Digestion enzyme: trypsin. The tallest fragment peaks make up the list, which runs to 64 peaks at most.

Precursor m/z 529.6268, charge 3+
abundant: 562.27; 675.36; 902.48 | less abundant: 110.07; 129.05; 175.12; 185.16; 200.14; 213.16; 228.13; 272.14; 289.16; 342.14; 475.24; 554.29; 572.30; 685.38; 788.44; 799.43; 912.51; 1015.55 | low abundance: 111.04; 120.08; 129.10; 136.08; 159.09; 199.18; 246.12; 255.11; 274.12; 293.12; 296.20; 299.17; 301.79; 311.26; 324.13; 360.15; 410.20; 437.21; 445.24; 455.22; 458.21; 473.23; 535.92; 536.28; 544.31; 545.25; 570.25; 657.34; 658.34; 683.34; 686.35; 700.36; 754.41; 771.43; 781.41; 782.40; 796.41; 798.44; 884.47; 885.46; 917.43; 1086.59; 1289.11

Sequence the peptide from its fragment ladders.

The precursor is at m/z 529.6268, its charge is 3+, and its neutral mass is 1585.859 Da.

Starting from water plus a proton (19.018), the y series reads from the C-terminus:
y1 175.12: +156.10 = R
y2 289.16: +114.04 = N
y3 475.24: +186.08 = W
y4 562.27: +87.03 = S
y5 675.36: +113.09 = L/I
y6 788.44: +113.08 = L/I
y7 902.48: +114.04 = N
y9 1086.59: +184.11 = perhaps A + L/I (order unknown)
Last y ion to MH+: 500.28 = an open gap

b ladder (N-terminus first), start = proton (1.007):
b2 213.16: +212.15 = perhaps L/I + V (order unknown)
b? 572.30: +359.14 = an open gap
b? 685.38: +113.08 = L/I
b? 799.43: +114.05 = N
b? 912.51: +113.08 = L/I

Across the two ladders, b 213.16 to the complement of y 1086.59: 288.12 = perhaps C(+57.02) + K (order unknown)
Across the two ladders, b 572.30 to the complement of y 1086.59: 71.02 = A

Putting the steps together: <gap 212.15><gap 288.12>ALNLLSWNR. This is not a full sequence. Each L may be isoleucine.

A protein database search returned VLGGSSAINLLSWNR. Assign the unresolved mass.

VL accounts for the 212.15 gap (calc. 212.152).
GGSS accounts for the 288.12 gap (calc. 288.107).
Calculated mass 1585.858 Da; observed 1585.859 Da.

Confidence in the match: 0.99
Assigned peaks: 175.12 y1, 289.16 y2, 475.24 y3, 562.27 y4, 675.36 y5, 788.44 y6, 902.48 y7, 1086.59 y9, 213.16 b2, 572.30 b7, 685.38 b8, 799.43 b9, 912.51 b10, 272.14 y2-NH3, 458.21 y3-NH3, 545.25 y4-NH3, 657.34 y5-H2O, 658.34 y5-NH3, 884.47 y7-H2O, 885.46 y7-NH3, 554.29 b7-H2O, 781.41 b9-H2O, 782.40 b9-NH3, 185.16 a2, 544.31 a7, 200.14 int. IN-CO, 228.13 int. IN, 246.12 int. SW-CO, 274.12 int. SW, 299.17 int. AIN, 159.09 imm. W